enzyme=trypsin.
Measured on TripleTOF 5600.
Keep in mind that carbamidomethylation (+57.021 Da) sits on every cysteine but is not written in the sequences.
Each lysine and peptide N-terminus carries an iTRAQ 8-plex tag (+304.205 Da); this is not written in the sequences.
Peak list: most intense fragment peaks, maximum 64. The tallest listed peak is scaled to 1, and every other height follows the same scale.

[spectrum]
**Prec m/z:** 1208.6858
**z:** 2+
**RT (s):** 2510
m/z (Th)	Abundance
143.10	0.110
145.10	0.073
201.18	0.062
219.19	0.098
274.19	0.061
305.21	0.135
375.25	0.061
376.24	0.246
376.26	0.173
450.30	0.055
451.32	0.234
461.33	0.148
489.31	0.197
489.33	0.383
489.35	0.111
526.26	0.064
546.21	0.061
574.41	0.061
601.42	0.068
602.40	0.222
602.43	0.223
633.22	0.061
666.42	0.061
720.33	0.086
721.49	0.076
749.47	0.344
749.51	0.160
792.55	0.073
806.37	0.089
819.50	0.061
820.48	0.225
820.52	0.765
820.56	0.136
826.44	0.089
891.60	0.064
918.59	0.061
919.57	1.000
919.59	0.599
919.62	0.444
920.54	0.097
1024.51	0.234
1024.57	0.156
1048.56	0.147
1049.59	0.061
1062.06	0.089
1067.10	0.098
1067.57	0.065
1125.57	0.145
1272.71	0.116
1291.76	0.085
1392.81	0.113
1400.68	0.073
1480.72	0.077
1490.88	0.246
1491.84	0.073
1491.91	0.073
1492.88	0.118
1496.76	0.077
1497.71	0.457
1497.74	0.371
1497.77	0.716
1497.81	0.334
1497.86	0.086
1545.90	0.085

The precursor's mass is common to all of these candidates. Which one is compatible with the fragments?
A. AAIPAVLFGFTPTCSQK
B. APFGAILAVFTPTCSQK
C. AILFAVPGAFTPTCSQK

The answer is C, AILFAVPGAFTPTCSQK.

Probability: 99%
Assignments: {"305.21": "tag ion", "376.26": "b1", "451.32": "y1", "461.33": "a2", "489.33": "b2", "721.49": "a4", "749.47": "b4", "820.52": "b5", "826.44": "y4", "891.60": "a6", "919.59": "b6", "1125.57": "y7", "1291.76": "b10", "1392.81": "b11", "1480.72": "y11-NH3", "1497.77": "y11"}